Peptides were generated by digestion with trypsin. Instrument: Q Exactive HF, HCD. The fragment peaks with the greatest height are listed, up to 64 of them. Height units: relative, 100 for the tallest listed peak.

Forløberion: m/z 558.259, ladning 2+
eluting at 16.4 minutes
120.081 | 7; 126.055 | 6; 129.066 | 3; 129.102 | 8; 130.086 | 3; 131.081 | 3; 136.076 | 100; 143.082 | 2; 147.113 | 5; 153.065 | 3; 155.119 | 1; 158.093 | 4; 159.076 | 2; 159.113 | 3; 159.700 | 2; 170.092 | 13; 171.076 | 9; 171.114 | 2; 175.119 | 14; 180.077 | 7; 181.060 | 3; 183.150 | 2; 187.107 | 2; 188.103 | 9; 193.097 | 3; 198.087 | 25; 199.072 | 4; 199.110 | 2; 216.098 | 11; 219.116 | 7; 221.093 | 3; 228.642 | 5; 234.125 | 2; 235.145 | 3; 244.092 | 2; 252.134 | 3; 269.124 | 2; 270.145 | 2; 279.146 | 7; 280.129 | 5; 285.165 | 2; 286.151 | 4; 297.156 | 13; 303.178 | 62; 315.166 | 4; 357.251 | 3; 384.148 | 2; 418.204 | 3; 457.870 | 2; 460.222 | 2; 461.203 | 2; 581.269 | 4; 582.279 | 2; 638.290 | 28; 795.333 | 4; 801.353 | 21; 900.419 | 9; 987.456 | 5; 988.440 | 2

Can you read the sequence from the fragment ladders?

For the precursor at m/z 558.259 in charge state 2+, the neutral mass is 1114.503 Da.

y series, read from the C-terminus, starting from water plus a proton (19.018):
y1 175.119: +156.101 = R
y2 303.178: +128.059 = Q
y3 418.204: +115.026 = D
y4 581.269: +163.065 = Y
y5 638.290: +57.021 = G
y6 801.353: +163.063 = Y
y7 900.419: +99.066 = V
y8 987.456: +87.037 = S
Whole peptide (MH+) minus the last y ion: 128.05 = Q

b fragments, read from the N-terminus, starting with one proton (1.007):
b2 216.098: +215.091 = tentatively N + T, or Q + S, order unknown
b3 315.166: +99.068 = V

With a calculated mass of 1114.504 Da, QSVYGYDQR is the matched peptide.

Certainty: 0.99
Explained peaks:
mz,ion
136.08,Y immonium
158.09,y1-NH3
159.11,SV-CO internal
175.12,y1
187.11,SV internal
188.10,a2
193.10,YG-CO internal
198.09,b2-H2O
199.07,b2-NH3
216.10,b2
221.09,YG internal
244.09,DQ internal
285.17,y2-H2O
286.15,y2-NH3
297.16,b3-H2O
303.18,y2
315.17,b3
418.20,y3
460.22,b4-H2O
461.20,b4-NH3
581.27,y4
638.29,y5
795.33,b7-H2O
801.35,y6
900.42,y7
987.46,y8